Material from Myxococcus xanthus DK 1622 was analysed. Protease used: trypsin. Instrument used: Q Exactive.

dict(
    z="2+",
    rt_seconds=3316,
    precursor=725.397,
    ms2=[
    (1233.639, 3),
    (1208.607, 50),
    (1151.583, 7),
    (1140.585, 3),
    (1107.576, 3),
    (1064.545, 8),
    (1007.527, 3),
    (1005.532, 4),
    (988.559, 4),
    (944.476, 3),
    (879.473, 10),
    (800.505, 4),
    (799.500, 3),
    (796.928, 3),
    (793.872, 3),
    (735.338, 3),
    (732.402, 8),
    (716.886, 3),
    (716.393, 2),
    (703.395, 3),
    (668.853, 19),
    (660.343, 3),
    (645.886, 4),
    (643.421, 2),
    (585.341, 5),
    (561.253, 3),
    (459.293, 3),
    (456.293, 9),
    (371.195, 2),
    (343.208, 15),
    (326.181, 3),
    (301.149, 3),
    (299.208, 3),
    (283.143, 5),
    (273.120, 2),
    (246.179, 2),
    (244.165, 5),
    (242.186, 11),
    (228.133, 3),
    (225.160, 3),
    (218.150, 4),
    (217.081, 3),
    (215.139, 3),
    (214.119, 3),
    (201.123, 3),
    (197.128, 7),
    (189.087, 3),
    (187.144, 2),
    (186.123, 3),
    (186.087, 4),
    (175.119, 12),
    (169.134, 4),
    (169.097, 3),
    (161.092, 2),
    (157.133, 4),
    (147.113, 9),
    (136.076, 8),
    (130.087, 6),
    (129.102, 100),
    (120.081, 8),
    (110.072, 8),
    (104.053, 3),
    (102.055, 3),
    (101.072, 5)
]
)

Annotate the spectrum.
101.072 is imm. Q, 102.055 is imm. E, 120.081 is imm. F, 169.097 is int PA, 175.119 is y1, 186.087 is int GQ, 186.123 is int KG, 225.160 is b2-NH3, 242.186 is b2, 273.120 is int SGQ, 299.208 is b3, 326.181 is y3-NH3, 343.208 is y3, 456.293 is y4, 585.341 is y5, 660.343 is y12-NH3^2, 668.853 is y12^2, 716.393 is precursor-H2O^2, 716.886 is precursor-NH3^2, 732.402 is y6, 879.473 is y7, 1007.527 is y8, 1064.545 is y9, 1107.576 is b10, 1151.583 is y10, 1208.607 is y11

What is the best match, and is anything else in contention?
{"LKGSGQFFELPAR": "very strong"}